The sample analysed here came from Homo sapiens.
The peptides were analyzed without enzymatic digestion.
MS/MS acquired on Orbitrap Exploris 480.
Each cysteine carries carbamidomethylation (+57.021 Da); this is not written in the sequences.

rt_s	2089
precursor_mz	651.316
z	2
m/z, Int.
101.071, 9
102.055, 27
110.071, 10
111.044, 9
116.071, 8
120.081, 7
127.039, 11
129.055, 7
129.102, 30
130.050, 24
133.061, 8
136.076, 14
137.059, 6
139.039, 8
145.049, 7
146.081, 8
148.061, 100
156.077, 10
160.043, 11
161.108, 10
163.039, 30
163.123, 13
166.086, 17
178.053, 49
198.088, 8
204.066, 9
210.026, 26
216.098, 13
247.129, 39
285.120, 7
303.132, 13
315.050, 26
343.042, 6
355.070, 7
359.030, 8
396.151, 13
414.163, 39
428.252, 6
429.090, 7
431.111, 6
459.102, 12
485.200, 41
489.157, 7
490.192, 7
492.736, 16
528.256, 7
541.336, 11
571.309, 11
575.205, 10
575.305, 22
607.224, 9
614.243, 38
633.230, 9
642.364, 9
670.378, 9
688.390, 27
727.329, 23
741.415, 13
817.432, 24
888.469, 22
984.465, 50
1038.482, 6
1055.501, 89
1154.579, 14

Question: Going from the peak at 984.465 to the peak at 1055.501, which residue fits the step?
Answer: The gap equals 71.036 and corresponds to alanine (A), which has a residue mass of 71.037.

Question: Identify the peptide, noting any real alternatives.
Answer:
1. [-17.0265]-QSSQAELKEAVE - near certain

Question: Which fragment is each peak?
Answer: 101.071 imm(Q) | 102.055 imm(E) | 130.050 y1-H2O | 148.061 y1 | 198.088 SQ-H2O internal | 216.098 SQ internal | 247.129 y2 | 285.120 SSQ-H2O internal | 303.132 SSQ internal | 396.151 b4-H2O | 414.163 b4 | 428.252 KEAV internal | 485.200 b5 | 492.736 b9(2+) | 528.256 b10(2+) | 575.305 y5 | 614.243 b6 | 670.378 y6-H2O | 688.390 y6 | 727.329 b7 | 817.432 y7 | 888.469 y8 | 984.465 b9 | 1038.482 b10-NH3 | 1055.501 b10 | 1154.579 b11

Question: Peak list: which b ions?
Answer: b4, b5, b6, b7, b9, b10 and b11.

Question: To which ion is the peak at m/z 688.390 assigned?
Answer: The peak at m/z 688.390 is assigned to y6, which represents the last 6 residues (LKEAVE), charge 1+.

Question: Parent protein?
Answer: Chromogranin-A (CHGA, P10645), residues 111 to 122.

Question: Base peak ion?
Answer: You are looking at y1 at m/z 148.061, which corresponds to the last residue (E), charge 1+.